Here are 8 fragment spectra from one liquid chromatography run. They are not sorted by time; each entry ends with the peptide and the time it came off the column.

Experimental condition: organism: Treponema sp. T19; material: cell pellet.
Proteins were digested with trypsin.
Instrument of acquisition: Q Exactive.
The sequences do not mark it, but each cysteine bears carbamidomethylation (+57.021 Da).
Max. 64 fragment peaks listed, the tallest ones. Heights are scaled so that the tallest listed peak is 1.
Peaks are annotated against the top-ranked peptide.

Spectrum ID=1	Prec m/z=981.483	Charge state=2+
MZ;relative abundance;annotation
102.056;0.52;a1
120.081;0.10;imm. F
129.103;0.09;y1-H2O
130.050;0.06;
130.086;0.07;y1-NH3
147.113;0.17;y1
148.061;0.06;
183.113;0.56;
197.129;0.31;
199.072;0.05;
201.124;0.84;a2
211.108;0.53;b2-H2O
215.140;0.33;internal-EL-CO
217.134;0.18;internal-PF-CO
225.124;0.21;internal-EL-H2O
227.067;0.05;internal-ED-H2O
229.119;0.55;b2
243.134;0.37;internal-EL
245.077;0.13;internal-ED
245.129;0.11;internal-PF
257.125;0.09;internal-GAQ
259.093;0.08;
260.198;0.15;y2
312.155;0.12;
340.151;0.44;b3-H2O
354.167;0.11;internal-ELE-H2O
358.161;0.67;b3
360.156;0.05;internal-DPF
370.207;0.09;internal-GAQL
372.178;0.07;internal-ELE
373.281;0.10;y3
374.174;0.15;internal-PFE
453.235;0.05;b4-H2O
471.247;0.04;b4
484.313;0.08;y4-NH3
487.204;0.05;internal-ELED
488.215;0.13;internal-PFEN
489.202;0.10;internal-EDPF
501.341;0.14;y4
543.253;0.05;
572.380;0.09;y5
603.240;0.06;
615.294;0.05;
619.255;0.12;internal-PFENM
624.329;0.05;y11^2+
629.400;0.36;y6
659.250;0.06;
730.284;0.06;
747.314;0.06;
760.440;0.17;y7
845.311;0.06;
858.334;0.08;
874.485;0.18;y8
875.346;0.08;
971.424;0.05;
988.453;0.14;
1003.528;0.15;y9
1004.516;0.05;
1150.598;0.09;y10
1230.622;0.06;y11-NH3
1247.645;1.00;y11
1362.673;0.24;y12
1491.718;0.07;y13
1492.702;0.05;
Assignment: EVELEDPFENMGAQLLK (secure, 99%)
Elution time: 89.3 minutes

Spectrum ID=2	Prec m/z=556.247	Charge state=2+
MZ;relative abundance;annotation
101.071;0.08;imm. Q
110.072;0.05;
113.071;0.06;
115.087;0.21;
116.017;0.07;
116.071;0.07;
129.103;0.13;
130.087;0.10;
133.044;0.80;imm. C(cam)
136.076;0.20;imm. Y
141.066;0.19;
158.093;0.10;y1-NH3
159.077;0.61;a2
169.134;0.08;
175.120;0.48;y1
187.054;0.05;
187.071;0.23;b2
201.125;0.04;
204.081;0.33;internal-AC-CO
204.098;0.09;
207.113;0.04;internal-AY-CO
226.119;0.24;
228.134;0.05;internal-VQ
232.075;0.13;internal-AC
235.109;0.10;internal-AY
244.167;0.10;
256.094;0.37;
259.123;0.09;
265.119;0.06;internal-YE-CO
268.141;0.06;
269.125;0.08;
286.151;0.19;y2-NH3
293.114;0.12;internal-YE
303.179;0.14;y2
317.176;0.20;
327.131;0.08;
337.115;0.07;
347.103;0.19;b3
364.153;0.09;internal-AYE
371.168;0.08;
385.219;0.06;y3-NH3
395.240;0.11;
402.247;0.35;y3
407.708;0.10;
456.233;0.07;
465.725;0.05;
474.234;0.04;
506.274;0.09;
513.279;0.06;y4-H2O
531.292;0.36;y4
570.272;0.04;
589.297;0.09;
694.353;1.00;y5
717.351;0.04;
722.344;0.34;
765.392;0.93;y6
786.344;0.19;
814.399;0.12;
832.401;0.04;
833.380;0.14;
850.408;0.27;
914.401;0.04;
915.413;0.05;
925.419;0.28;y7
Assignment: DACAYEVQR (secure, 99%)
Elution time: 28.2 minutes

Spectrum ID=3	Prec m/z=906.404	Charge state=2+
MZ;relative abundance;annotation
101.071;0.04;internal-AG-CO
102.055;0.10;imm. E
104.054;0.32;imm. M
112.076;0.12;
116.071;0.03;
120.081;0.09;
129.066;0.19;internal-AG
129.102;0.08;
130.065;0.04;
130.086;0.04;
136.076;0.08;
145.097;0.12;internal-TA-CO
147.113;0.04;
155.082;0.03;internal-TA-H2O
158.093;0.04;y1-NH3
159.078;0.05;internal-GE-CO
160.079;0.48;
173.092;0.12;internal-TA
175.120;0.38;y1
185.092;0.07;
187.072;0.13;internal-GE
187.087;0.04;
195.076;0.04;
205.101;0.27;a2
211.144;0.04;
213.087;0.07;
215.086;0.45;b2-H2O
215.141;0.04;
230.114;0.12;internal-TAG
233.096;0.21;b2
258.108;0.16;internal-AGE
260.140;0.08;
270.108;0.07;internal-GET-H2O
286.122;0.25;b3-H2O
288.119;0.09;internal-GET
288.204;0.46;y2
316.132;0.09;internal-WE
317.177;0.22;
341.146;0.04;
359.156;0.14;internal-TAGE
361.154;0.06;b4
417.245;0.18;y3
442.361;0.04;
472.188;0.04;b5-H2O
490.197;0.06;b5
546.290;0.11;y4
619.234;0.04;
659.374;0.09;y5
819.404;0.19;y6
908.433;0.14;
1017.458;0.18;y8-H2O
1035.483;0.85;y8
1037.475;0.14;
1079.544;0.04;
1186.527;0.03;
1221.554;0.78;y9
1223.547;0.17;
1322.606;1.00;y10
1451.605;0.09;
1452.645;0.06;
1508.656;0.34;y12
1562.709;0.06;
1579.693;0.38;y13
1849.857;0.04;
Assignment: MTAGETWESCLEEIR (secure, 99%)
Elution time: 78.9 minutes

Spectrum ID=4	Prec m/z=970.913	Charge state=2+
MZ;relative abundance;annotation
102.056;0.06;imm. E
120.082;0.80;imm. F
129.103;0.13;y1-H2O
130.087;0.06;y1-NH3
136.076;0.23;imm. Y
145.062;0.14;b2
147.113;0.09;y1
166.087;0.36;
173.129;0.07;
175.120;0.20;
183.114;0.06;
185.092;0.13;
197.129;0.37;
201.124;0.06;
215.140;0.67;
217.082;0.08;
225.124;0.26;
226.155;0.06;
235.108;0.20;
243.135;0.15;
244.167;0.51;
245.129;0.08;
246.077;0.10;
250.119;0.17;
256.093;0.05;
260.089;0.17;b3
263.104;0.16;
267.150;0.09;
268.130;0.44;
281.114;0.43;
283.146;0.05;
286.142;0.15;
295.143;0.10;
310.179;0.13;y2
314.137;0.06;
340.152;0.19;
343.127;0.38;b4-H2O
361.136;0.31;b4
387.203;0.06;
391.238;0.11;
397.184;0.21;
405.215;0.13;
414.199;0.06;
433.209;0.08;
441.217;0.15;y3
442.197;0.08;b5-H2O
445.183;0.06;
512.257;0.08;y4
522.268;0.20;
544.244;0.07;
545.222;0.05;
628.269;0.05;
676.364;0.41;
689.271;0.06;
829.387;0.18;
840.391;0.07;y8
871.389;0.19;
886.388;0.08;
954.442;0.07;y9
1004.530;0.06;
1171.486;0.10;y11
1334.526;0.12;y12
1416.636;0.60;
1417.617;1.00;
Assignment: SGDTVFYGCNGAAEAMYK (secure, 99%)
Elution time: 49.8 minutes

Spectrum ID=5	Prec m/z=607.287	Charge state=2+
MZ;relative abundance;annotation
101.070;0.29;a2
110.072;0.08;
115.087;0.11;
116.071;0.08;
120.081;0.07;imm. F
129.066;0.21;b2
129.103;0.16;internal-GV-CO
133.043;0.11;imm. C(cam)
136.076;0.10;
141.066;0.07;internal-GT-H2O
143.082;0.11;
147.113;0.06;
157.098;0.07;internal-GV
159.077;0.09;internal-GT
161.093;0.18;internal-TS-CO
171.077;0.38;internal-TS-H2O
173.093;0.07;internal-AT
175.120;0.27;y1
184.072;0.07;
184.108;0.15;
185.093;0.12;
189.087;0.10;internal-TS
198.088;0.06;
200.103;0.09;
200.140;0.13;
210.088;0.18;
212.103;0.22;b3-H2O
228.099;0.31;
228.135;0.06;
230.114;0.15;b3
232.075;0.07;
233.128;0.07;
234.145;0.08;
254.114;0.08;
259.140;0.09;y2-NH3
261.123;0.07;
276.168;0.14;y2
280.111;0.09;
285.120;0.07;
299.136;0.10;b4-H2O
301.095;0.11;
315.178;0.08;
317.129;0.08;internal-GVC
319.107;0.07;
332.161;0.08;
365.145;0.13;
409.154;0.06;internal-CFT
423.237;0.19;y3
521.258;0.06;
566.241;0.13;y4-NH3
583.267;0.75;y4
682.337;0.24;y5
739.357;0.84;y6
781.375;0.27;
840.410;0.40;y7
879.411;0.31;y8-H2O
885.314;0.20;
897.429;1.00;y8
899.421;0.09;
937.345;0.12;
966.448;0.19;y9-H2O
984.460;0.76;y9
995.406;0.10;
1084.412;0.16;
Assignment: GATSGTGVCFTR (secure, 99%)
Elution time: 31.5 minutes

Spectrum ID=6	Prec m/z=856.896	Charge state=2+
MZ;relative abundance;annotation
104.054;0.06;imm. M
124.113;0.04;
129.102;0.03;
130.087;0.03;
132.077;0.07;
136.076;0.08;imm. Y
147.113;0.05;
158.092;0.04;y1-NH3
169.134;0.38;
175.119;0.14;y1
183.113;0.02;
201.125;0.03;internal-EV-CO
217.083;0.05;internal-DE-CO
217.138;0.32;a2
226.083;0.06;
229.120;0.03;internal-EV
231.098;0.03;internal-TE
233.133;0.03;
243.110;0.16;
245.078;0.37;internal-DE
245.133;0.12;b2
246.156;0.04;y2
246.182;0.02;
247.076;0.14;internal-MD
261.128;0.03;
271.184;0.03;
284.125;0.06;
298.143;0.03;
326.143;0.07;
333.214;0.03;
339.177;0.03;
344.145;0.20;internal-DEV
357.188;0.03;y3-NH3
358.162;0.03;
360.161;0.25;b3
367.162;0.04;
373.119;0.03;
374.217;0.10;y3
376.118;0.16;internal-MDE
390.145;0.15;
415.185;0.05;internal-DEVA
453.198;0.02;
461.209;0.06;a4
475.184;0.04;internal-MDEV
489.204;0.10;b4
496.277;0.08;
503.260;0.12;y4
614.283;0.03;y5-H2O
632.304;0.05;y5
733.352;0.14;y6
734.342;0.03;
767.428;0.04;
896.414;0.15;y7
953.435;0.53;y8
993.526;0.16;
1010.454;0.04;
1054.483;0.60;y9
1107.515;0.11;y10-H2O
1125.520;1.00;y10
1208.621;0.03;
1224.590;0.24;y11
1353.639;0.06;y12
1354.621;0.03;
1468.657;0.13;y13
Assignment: LMDEVATGYTEEQAR (secure, 99%)
Probably co-isolated: NQM(ox)ITNPEGTIYSVK [z=2] - 147.113 is y1; 243.110 is b2; 246.182 is y2; 333.214 is y3; 390.145 is b3; 496.277 is y4; 767.428 is y7; 993.526 is y9; 1208.621 is y11
Elution time: 43.1 minutes

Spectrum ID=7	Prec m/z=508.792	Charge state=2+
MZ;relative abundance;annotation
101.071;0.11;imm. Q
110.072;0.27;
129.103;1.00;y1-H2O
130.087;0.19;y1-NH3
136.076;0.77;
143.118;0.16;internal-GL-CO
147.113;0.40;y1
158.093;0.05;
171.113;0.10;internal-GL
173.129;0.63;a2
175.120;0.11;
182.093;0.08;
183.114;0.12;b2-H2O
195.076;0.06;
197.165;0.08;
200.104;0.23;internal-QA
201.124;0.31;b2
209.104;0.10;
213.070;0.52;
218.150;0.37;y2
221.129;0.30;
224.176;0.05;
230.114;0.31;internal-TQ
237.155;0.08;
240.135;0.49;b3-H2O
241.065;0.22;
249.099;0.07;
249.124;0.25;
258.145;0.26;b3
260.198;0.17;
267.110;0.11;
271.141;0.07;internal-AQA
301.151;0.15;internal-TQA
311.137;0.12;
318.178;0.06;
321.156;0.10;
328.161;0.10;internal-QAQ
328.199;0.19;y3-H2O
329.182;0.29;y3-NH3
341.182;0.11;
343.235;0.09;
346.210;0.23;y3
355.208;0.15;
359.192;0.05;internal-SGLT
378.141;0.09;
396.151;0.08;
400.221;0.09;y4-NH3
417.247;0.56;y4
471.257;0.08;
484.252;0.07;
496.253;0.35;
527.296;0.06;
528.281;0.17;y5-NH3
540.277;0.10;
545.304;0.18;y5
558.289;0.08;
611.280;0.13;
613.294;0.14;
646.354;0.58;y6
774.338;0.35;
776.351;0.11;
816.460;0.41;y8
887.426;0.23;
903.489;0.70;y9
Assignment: ISGLTQAQAK (secure, 99%)
Probably co-isolated: KLYDSAYR [z=2] - 175.120 is y1; 496.253 is y4; 611.280 is y5; 774.338 is y6; 887.426 is y7
Elution time: 24.5 minutes

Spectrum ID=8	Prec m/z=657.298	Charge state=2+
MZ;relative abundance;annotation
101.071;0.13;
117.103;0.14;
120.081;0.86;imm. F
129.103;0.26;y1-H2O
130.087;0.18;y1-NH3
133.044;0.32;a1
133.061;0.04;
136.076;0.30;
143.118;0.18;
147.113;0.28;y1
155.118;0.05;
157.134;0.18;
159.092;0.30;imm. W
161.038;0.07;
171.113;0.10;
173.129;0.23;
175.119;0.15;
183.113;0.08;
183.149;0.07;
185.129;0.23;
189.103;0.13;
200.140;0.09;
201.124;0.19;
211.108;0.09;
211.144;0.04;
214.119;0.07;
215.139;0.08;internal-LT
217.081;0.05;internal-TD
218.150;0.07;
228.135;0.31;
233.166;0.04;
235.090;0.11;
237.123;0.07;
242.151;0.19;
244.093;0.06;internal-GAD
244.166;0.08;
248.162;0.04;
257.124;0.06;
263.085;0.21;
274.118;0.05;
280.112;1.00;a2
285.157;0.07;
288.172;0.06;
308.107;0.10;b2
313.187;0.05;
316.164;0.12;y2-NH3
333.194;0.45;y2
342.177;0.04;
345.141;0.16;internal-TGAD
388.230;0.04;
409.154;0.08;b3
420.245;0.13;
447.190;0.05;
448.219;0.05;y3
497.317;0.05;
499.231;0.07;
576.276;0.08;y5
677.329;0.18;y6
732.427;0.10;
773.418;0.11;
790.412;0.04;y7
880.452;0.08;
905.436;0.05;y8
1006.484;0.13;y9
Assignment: CFTDLTGADWK (secure, 99%)
Elution time: 55.2 minutes